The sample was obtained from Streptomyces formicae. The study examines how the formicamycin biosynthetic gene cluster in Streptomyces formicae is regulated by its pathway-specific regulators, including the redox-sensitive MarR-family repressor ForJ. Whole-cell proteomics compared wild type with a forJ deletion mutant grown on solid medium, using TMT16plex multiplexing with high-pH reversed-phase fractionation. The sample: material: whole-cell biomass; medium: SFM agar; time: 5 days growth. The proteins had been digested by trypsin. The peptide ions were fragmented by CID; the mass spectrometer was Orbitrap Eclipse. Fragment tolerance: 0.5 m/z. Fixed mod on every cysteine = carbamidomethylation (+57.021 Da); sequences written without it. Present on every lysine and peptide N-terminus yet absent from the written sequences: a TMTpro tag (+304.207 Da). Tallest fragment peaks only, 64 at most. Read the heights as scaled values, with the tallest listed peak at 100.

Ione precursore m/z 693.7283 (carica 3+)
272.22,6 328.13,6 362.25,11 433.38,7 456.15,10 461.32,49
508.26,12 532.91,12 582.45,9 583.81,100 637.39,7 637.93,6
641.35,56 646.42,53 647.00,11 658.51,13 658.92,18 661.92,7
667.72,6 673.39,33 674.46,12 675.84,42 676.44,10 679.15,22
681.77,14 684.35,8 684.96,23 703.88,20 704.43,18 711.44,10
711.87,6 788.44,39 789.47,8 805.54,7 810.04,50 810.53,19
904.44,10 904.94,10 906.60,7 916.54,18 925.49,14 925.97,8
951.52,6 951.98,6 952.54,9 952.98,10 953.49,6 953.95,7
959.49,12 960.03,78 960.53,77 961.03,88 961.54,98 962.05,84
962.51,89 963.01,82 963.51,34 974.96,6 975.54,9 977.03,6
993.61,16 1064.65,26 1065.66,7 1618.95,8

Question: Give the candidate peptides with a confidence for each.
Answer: GVPDDQVASTTKPR
Match probability: 99%

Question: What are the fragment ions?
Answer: 646.42 y9(2+), 810.04 y12(2+), 461.32 b2, 788.44 b5, 673.39 b4, 1064.65 y7, 703.88 y10(2+), 916.54 b6, 993.61 y6, 532.91 y7(2+), 674.46 b4 iso1, 508.26 b7(2+) or y11(3+), 362.25 b1, 952.98 b13(2+), 904.94 b12(2+), 582.45 y8(2+), 975.54 y6-H2O, 789.47 b5 iso1, 1618.95 y12, 906.60 y5, 433.38 a2, 1065.66 y7 iso1, 637.39 y9-H2O(2+), 805.54 y4, 272.22 y2

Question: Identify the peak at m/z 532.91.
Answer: Ion y7(2+) is the peak at m/z 532.91: the last 7 residues (ASTTKPR), charge 2+.

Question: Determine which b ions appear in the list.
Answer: b1, b2, b4, b5, b6, b12 and b13.

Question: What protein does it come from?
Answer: Putative penicillin acylase (KY5_1558c, A0A291Q500), residues 116 to 129.